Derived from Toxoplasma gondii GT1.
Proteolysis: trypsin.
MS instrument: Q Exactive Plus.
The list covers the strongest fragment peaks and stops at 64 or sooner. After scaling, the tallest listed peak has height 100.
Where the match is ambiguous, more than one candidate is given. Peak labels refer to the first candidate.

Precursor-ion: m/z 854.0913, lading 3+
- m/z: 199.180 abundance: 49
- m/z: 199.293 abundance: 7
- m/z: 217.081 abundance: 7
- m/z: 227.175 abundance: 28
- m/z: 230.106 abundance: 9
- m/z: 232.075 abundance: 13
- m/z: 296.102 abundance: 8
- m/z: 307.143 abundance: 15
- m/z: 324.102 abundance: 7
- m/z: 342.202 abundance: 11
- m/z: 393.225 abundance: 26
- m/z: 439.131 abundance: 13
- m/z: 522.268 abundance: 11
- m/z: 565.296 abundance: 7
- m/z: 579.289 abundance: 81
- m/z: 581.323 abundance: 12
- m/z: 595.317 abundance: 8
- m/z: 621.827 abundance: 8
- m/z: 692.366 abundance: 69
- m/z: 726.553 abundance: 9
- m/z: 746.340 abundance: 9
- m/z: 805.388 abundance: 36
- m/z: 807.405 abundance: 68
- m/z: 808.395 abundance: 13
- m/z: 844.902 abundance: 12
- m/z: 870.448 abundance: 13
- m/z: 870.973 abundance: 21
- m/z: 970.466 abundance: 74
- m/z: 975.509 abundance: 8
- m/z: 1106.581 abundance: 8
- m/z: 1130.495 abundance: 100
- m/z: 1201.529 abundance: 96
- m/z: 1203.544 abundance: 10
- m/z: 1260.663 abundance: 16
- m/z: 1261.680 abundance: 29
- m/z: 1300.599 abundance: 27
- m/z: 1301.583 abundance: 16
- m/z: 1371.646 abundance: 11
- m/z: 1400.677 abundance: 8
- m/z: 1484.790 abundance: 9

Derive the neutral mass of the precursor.
First m/z − 1.00728, then × 3: 2559.252 Da.

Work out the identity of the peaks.
393.225  y3 +FAR
522.268  y4 +E
579.289  y5 +G
692.366  y6 +L
807.405  y7 +D
970.466  y8 +Y
1130.495  y9 +C[Carbamidomethyl]
1201.529  y10 +A
1300.599  y11 +V
1371.646  y12 +A
227.175  b2 +LL
342.202  b3 +D
975.509  b9
595.317  b11++ +TL
1260.663  b12 +A
621.827  b12-H2O++
199.180  a2
217.081  int(DT)
232.075  int(AC[Carbamidomethyl])
324.102  int(C[Carbamidomethyl]Y)
439.131  int(C[Carbamidomethyl]YD)

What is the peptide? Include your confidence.
LLDTSTDKTTLAVAC[Carbamidomethyl]YDLGEFAR 0.99

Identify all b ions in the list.
b2, b3, b9, b11 and b12.

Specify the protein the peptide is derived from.
V-type proton ATPase subunit H (TGGT1_208590, S7UIP4), residues 400 to 422.

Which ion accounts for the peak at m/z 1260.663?
At m/z 1260.663: b12, corresponding to the first 12 residues (LLDTSTDKTTLA), charge 1+.

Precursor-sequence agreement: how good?
A theoretical m/z of 854.0915 puts the error at -0.2 ppm.